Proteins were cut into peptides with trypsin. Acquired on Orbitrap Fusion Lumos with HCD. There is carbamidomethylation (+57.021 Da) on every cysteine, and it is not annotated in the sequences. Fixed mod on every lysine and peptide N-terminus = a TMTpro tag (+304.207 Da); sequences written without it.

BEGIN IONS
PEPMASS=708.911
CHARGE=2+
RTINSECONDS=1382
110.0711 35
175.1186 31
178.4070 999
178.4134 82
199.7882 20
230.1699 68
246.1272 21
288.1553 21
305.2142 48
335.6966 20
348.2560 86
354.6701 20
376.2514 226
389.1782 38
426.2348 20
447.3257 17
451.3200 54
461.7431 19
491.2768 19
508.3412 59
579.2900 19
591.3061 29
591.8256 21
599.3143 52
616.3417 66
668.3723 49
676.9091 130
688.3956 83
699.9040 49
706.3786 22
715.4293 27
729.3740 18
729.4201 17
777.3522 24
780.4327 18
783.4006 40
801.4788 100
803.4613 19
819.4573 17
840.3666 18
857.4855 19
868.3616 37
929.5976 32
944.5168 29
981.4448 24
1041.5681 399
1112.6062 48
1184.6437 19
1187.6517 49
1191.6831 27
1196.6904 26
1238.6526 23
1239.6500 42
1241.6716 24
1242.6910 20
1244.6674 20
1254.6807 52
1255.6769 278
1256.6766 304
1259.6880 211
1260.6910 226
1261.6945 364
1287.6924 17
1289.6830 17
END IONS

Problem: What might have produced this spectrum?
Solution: APSQLPLSGSR (prob. 99%)

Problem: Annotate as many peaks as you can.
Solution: y1 175.12, whole tag 305.21, a1 348.26, b1 376.25, y4-NH3 389.18, PSQL internal 426.23, y6-NH3 599.31, y6 616.34, b4 688.40, p-H2O(2+) 699.90, y7 729.42, b5 801.48, y8 857.49, y9 944.52, y10 1041.57, b10 1242.69

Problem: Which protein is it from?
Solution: Kinesin-like protein KIFC1 (KIFC1, Q9BW19), residues 24 to 34.

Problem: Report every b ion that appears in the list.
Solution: b1, b4, b5 and b10.

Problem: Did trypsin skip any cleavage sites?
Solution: The peptide contains none.

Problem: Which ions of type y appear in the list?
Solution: y1, y6, y7, y8, y9 and y10.